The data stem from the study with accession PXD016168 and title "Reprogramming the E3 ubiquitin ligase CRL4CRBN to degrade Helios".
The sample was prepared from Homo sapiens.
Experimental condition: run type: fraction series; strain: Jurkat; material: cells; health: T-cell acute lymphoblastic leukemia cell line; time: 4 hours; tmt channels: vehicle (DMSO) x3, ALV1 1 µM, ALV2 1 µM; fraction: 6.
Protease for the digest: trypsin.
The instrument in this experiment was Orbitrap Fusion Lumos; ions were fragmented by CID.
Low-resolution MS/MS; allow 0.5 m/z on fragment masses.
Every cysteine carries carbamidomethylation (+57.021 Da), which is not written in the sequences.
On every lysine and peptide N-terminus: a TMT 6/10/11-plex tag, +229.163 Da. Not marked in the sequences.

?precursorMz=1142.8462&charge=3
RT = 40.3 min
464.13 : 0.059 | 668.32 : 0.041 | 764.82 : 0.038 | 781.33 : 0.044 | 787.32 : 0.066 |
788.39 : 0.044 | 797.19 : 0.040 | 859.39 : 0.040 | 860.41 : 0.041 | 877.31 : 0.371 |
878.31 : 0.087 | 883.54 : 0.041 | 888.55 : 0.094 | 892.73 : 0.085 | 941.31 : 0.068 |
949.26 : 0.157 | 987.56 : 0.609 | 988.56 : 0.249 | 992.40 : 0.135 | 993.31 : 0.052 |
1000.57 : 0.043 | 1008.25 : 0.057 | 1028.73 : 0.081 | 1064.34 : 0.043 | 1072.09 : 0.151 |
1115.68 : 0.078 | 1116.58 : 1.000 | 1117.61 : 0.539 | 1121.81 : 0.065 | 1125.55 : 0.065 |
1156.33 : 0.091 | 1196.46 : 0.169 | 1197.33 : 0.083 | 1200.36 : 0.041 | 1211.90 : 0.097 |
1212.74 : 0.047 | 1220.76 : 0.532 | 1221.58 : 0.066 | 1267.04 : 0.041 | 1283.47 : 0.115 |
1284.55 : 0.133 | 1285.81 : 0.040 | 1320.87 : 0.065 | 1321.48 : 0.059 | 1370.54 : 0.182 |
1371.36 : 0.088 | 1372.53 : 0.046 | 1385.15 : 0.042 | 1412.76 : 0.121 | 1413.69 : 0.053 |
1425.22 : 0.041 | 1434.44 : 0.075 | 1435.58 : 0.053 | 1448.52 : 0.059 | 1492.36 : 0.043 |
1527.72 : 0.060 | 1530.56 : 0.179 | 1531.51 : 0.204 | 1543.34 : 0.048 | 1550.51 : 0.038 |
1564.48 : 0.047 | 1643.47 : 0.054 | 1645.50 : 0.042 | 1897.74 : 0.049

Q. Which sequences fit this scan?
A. LTSQQTVEPAQNQEICSSGM(ox)DPNSDDSSR
ID confidence: confident

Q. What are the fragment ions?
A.
464.13 → y4
877.31 → y8
992.40 → y9
1196.46 → y11
1283.47 → y12
1370.54 → y13
1530.56 → y14
1072.09 → y19^2+
1156.33 → y21^2+
1220.76 → y22^2+
1448.52 → y26^2+
1492.36 → y27^2+
787.32 → b5
888.55 → b6
987.56 → b7
1116.58 → b8
1412.76 → b11
892.73 → b14^2+
949.26 → b15^2+
859.39 → y8-H2O
883.54 → b14-H2O^2+
1211.90 → y22-NH3^2+ or y22-H2O^2+
788.39 → b5 isotope
878.31 → y8 isotope
988.56 → b7 isotope
993.31 → y9 isotope
1117.61 → b8 isotope
1197.33 → y11 isotope
1371.36 → y13 isotope
1413.69 → b11 isotope

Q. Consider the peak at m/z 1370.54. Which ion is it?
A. You are looking at y13 at m/z 1370.54, which corresponds to the last 13 residues (SSGMDPNSDDSSR), charge 1+.

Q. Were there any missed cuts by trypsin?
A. The peptide contains none.

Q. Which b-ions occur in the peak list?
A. b5, b6, b7, b8, b11, b14 and b15.